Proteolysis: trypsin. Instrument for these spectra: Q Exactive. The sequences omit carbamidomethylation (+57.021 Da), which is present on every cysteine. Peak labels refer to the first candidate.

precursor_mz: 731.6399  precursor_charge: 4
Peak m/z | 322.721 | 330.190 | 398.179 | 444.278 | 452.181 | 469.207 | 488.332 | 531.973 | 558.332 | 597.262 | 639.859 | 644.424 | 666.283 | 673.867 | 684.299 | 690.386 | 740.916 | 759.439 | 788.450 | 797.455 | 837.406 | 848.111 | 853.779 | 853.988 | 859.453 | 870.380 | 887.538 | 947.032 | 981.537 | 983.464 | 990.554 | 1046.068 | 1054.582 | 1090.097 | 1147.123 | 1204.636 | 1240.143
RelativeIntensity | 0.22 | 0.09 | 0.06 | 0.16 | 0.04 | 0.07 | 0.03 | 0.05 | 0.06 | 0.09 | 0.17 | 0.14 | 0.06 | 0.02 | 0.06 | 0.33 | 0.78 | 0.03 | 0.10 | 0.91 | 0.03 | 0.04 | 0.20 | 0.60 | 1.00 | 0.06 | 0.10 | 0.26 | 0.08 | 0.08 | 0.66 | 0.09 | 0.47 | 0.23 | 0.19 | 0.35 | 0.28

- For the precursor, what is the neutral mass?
  2922.530 Da, calculated as (m/z − 1.00728) × 4.

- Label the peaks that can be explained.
  644.42 -> y5 | 759.44 -> y6 | 887.54 -> y7 | 444.28 -> y7++ | 558.33 -> y9++ | 639.86 -> y10++ | 690.39 -> y11++ | 740.92 -> y12++ | 797.46 -> y13++ | 531.97 -> y13+++ | 853.99 -> y14++ | 947.03 -> y15++ | 990.55 -> y16++ | 1054.58 -> y17++ | 1090.10 -> y18++ | 1147.12 -> y19++ | 1204.64 -> y20++ | 1240.14 -> y21++ | 859.45 -> y22+++ | 788.45 -> y13-H2O++ | 981.54 -> y16-H2O++ | 1046.07 -> y17-NH3++ | 469.21 -> int. PADNA | 597.26 -> int. PADNAQ

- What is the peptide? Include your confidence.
  FSLPADNAQSWLLTTYLDKDIRISR
Match confidence: high

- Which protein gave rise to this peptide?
  Probable plastid-lipid-associated protein 2, chloroplastic (PAP2, O49629), residues 267 to 291; it is shared, with other genes numbering 3.